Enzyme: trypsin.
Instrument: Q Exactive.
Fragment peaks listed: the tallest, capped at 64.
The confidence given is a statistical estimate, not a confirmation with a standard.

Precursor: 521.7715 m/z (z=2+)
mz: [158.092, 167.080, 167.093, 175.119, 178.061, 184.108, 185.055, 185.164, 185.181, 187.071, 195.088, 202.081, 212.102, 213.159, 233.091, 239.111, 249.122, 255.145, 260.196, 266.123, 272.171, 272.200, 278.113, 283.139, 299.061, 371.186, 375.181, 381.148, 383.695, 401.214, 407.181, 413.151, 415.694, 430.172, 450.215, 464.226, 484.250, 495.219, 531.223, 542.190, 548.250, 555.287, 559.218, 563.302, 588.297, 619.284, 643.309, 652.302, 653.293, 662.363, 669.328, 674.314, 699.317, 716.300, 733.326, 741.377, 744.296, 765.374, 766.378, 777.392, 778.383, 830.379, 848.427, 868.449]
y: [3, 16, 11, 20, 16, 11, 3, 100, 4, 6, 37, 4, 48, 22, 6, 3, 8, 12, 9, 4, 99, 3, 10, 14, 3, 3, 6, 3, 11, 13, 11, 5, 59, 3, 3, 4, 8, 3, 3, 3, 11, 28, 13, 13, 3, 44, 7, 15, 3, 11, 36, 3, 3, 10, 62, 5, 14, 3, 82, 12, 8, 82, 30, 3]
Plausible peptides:
1. LVPNAM(+15.99)EPR (prob. 99%)
Elemental formula: C44H75N13O14S
Theoretical neutral mass: 1041.5277 Da
Error: +0.7 ppm
Backbone bonds with an ion: 7 of 8
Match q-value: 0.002
Measured neutral mass: 1041.528 Da
Order not shown by the fragments: L1-V2
Explained peaks: 175.12 [y1], 272.17 [y2], 401.21 [y3], 548.25 [y4], 619.28 [y5], 733.33 [y6], 830.38 [y7], 415.69 [y7^2], 213.16 [b2], 158.09 [y1-NH3], 255.15 [y2-NH3], 484.25 [y4-CH4SO], 531.22 [y4-NH3], 555.29 [y5-CH4SO], 669.33 [y6-CH4SO], 716.30 [y6-NH3], 766.38 [y7-CH4SO], 383.70 [y7-CH4SO^2], 407.18 [y7-NH3^2], 185.16 [a2], 184.11 [internal-PN-CO], 212.10 [internal-PN], 283.14 [internal-PNA], 430.17 [internal-PNAM(+15.99)], 559.22 [internal-PNAM(+15.99)E]